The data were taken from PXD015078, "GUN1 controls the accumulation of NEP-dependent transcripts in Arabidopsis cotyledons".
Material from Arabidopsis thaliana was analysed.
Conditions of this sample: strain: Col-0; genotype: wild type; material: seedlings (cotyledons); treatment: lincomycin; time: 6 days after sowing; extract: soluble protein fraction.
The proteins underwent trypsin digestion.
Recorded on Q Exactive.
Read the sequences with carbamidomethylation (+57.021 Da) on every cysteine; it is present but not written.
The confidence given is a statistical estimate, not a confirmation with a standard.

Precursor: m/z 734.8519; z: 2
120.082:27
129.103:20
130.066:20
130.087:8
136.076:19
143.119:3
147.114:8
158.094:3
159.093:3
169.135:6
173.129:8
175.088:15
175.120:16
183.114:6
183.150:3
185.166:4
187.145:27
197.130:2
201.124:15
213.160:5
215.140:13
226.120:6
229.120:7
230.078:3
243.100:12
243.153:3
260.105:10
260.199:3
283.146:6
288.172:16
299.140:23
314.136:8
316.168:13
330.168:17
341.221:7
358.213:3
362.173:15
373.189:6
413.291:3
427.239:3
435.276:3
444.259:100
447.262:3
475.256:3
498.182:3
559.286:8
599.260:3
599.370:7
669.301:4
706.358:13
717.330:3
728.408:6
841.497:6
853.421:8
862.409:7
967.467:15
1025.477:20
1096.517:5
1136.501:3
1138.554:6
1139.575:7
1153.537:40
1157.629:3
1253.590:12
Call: LW(ox)GENFFDPATR
Chance of being right: 70%
Precursor neutral mass: 1467.689 Da
Fragment matches:
- y4, 444.259
- y10, 1153.537
- Imm-F, 120.082
- a2, 288.172
- y1, 175.120
- y8, 967.467
- b2, 316.168
- y6, 706.358
- W(ox)G internal, 260.105
- y7, 853.421
- y5, 559.286
- b3, 373.189
- y9, 1096.517
- y11-H2O++, 669.301
- Imm-W, 159.093
- y10-NH3, 1136.501
- y1-NH3, 158.094